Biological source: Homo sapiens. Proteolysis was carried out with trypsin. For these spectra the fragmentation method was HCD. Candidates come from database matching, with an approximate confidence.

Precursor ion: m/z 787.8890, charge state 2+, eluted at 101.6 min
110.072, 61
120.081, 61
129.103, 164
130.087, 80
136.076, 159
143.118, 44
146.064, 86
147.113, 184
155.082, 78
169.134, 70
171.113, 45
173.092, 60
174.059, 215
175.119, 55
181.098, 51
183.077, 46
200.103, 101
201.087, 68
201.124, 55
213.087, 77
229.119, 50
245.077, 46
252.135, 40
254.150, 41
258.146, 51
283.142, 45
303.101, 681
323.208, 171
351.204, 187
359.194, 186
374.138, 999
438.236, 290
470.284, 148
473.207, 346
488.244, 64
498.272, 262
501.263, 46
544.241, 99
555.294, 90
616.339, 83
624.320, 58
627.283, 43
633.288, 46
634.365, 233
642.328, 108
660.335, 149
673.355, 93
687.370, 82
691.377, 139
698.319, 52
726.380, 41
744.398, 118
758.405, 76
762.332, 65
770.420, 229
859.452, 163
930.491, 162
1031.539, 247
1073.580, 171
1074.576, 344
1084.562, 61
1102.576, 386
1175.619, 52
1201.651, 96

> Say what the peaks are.
147.113  y1 +K
359.194  y3 +PD
687.370  y6 +AKE
758.405  y7 +A
859.452  y8 +T
930.491  y9 +A
1031.539  y10 +T
1102.576  y11 +A
1201.651  y12 +V
174.059  b1 +(ac)-M
303.101  b2 +E
374.138  b3 +A
473.207  b4 +V
544.241  b5 +A
129.103  y1-18
130.087  y1-17
1084.562  y11-18
627.283  b6-18
698.319  b7-18
146.064  a1
143.118  internal AV-28
155.082  internal AT-18
171.113  internal AV
173.092  internal AT
183.077  internal EA-18
201.087  internal EA
213.087  internal PD
258.146  internal KE

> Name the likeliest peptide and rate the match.
(ac)-MEAVATATAAKEPDK
Confidence in the match: secure, 99%
Not ruled out: none in contention

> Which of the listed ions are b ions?
b1, b2, b3, b4 and b5.

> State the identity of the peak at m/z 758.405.
Ion: y7. m/z: 758.405. Corresponds to the last 7 residues (AAKEPDK), charge 1+.